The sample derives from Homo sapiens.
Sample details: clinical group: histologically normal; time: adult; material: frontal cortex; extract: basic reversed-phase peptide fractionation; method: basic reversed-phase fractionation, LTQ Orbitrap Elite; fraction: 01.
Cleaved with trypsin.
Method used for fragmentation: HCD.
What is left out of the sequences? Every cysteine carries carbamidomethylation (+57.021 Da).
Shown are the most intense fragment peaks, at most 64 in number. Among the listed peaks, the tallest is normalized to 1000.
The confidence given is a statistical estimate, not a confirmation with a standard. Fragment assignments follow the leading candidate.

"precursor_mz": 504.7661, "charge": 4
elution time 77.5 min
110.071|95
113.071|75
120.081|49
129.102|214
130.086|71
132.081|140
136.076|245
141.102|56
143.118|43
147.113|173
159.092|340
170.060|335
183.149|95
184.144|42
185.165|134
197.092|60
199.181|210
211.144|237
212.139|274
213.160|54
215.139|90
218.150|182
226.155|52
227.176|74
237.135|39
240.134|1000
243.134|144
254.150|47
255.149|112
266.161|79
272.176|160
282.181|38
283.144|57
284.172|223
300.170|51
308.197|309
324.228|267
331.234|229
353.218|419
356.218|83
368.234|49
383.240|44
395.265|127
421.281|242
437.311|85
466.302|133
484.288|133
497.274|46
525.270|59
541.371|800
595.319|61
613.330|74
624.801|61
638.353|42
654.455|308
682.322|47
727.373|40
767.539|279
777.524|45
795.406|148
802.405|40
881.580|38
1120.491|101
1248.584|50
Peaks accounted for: imm H 110.07, y1-18 129.10, y1-17 130.09, imm Y 136.08, y1 147.11, imm W 159.09, y2-18 266.16, a2 272.18, y2 284.17, b2 300.17, int. LIE 356.22, y3 383.24, y4 484.29, y5-18 595.32, y5 613.33, y10^2+ 624.80, y6 727.37, y13^2+ 802.41, y9 1120.49, y10 1248.58
Likeliest peptide: WLIELIKDDYNETVHK, almost certain, 99%
PTMs: none
Formula: C93H142N22O28
Matched intensity: 24%
Cleavages seen: 10 of 15
Protein: Serine/threonine-protein kinase TBK1 (TBK1, Q9UHD2)